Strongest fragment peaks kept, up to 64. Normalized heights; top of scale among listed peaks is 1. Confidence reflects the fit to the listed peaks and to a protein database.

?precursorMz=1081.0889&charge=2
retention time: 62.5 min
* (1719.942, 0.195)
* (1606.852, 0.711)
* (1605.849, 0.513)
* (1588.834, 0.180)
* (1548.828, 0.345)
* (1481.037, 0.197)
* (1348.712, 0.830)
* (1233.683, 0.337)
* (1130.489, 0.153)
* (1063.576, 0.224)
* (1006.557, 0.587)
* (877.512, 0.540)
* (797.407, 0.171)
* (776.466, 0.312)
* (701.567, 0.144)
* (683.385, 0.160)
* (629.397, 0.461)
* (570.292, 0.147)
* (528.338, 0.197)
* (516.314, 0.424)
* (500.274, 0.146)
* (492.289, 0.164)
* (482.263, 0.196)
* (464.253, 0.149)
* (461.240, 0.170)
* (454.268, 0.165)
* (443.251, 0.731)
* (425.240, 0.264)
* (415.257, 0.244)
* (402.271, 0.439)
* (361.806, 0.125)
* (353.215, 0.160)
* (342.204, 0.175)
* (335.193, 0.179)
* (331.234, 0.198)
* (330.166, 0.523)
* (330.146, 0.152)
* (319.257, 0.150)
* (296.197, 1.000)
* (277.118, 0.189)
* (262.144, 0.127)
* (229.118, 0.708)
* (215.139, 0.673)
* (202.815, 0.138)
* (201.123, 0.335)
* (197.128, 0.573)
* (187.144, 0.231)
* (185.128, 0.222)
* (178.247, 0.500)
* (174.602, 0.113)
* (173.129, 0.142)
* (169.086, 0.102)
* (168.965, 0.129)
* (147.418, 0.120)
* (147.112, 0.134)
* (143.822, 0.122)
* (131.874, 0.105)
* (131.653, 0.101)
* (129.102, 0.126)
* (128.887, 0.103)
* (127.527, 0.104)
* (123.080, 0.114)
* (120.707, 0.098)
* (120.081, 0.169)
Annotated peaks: 296.197 = b3-H2O; 1348.712 = y12; 443.251 = b4; 1606.852 = y15 13C; 229.118 = VE internal; 215.139 = b2; 1006.557 = y9; 197.128 = b2-H2O; 877.512 = y8; 330.166 = TVE internal; 1605.849 = y15; 629.397 = y6; 402.271 = y4; 516.314 = y5; 1548.828 = y14; 1233.683 = y11; 201.123 = TV internal; 776.466 = y7; 425.240 = b4-H2O; 415.257 = a4; 187.144 = a2; 185.128 = AI internal; 331.234 = y3; 1588.834 = y15-NH3; 342.204 = VEI internal; 120.081 = immonium F; 173.129 = TV-CO internal; 147.112 = y1; 129.102 = y1-H2O
Putative peptide: ITVEIGSIDNLETFLNAAIK
Probability correct: 99%
Mods: none
Chemical formula: C97H161N23O32
Share of listed intensity explained: 69%
Bond coverage: 14 of 19
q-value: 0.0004
From protein: ATP-dependent zinc metalloprotease FtsH (ftsH, A0A2G9IGA4)
Residues: 101-120
Species: Prevotella intermedia
Precursor neutral mass: 2160.163 Da
Residues the ladder does not order: I1-T2, V3-E4, S7-I8, N10-L11, A18-I19

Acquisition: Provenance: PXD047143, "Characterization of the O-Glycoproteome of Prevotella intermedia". The analysed material came from Prevotella intermedia ATCC 25611 = DSM 20706. Proteins were digested with trypsin. Instrument used: Orbitrap Fusion Lumos.